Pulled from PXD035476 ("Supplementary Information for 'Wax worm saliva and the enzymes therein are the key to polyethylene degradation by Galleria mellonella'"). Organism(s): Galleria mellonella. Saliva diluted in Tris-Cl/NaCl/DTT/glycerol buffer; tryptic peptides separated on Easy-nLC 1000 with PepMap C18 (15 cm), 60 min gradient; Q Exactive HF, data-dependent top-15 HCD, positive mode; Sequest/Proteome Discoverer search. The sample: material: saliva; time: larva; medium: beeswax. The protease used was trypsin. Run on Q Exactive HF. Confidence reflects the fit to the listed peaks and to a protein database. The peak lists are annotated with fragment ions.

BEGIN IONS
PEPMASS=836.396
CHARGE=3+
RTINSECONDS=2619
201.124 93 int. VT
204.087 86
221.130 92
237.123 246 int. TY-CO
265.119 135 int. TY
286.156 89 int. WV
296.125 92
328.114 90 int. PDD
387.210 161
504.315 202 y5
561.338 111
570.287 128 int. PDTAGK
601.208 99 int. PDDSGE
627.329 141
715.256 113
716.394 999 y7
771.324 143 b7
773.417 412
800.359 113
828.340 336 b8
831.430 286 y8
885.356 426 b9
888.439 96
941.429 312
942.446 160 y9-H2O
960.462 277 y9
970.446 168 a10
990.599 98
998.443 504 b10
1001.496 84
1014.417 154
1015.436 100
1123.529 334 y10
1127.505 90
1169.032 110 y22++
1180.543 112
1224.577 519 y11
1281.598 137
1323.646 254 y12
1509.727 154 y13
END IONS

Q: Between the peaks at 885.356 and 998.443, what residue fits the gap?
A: The residue matching the gap of 113.087 is leucine or isoleucine (L/I), residue mass 113.084.

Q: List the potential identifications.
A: (cam)-LPDDSGEGGLWVTYEDPDTAGKK, very likely, 90%

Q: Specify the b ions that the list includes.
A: b7, b8, b9 and b10.

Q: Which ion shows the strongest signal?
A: m/z 716.394 represents y7, namely the last 7 residues (PDTAGKK), charge 1+.

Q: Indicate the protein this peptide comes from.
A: Chitinase-like protein EN03 isoform X1 (LOC113519442, A0A6J1X3D8), residues 379 to 401; it is shared, with other genes numbering 1.